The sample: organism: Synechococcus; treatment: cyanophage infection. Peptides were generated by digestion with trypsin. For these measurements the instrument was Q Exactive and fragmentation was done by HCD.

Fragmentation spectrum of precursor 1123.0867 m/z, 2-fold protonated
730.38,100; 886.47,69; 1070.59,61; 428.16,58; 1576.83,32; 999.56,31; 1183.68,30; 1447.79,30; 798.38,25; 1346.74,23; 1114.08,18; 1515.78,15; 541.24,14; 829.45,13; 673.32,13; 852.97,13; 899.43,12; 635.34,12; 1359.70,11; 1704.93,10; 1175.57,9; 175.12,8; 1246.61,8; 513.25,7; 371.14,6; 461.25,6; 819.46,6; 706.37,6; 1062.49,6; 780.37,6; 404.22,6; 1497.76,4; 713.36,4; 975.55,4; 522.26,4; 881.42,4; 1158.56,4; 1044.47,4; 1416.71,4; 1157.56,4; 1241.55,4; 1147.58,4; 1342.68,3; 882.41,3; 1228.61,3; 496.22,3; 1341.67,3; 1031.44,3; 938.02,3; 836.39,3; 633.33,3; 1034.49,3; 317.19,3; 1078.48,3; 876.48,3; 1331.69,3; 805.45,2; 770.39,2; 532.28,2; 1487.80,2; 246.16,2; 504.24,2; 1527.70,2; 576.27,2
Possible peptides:
1) C[+57.0215]LN[-17.0265]GLKETYIALGVPTQSAAR - moderate
Assigned peaks: 175.12 y1; 246.16 y2; 317.19 y3; 371.14 b3; 404.22 y4; 428.16 b4; 513.25 a5; 522.26 internal KETY; 532.28 y5; 541.24 b5; 633.33 y6; 713.36 y7-NH3; 730.38 y7; 770.39 a7; 780.37 b7-H2O; 798.38 b7; 829.45 y8; 852.97 y16²⁺; 881.42 b8-H2O; 882.41 b8-NH3; 886.47 y9; 899.43 b8; 938.02 y18²⁺; 999.56 y10; 1034.49 a9; 1044.47 b9-H2O; 1062.49 b9; 1070.59 y11; 1114.08 parent-H2O²⁺; 1147.58 a10; 1157.56 b10-H2O; 1158.56 b10-H2O isotope; 1175.57 b10; 1183.68 y12; 1228.61 b11-H2O; 1246.61 b11; 1331.69 a12; 1341.67 b12-H2O; 1342.68 b12-NH3; 1346.74 y13; 1359.70 b12; 1416.71 b13; 1447.79 y14; 1487.80 a14; 1497.76 b14-H2O; 1515.78 b14; 1576.83 y15; 1704.93 y16